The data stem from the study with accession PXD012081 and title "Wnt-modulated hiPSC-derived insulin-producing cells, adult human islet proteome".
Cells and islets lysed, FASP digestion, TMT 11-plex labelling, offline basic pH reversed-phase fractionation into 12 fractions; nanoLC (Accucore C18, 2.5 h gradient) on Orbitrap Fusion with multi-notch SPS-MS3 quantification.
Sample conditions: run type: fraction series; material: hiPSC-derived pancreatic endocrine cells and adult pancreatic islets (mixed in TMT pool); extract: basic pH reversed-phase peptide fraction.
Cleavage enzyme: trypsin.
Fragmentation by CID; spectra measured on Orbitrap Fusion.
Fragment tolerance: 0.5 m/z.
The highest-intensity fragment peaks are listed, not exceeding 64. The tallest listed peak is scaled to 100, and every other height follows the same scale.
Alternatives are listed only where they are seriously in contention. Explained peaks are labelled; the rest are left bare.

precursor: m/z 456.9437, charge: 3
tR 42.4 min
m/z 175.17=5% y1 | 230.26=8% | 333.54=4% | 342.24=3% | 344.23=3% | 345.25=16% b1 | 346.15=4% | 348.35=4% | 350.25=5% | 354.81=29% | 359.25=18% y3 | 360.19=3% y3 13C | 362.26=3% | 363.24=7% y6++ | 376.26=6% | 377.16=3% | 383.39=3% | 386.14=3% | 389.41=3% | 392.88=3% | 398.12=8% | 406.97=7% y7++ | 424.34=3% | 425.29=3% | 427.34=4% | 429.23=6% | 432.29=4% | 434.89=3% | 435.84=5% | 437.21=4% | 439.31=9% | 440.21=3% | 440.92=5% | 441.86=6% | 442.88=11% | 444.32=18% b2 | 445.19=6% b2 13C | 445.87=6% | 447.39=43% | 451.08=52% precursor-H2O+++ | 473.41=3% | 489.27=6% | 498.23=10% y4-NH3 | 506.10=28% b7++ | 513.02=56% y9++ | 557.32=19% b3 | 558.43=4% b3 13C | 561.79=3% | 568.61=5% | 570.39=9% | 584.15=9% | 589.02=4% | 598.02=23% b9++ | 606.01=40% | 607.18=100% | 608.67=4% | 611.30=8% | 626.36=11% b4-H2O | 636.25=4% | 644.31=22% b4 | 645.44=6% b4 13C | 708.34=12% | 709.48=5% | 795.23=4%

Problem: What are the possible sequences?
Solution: (tmt)-DVLSPLRPSR (confident)

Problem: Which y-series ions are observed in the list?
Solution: y1, y3, y6, y7 and y9.

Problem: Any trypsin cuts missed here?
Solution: Zero missed sites.